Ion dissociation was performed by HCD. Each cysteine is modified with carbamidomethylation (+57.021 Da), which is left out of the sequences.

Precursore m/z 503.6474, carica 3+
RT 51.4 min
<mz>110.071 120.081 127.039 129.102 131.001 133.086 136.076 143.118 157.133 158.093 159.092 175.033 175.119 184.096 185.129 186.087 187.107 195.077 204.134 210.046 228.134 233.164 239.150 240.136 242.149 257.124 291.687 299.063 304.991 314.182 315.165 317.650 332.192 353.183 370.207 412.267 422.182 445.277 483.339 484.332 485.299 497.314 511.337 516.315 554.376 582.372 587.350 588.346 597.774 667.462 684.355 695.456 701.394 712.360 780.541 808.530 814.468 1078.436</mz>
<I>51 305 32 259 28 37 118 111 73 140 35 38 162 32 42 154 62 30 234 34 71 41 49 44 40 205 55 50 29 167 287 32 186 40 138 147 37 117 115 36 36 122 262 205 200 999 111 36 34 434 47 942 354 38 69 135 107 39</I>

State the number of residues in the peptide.
15 residues long.

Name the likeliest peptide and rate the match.
RLAAVALINAAIQKG, probability 99%

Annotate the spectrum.
157.133: internal-LA-CO, 158.093: internal-NA-CO, 185.129: internal-LA, 186.087: internal-NA, 187.107: y2-NH3, 204.134: y2, 228.134: internal-IN, 242.149: internal-IQ, 257.124: internal-NAA, 291.687: b6 2+, 314.182: y3-H2O, 315.165: y3-NH3, 332.192: y3, 370.207: internal-INAA, 412.267: b4, 445.277: y4, 483.339: a5, 497.314: b10 2+, 511.337: b5, 516.315: y5, 554.376: a6, 582.372: b6, 587.350: y6, 667.462: a7, 695.456: b7, 701.394: y7

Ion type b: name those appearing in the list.
b4, b5, b6, b7 and b10.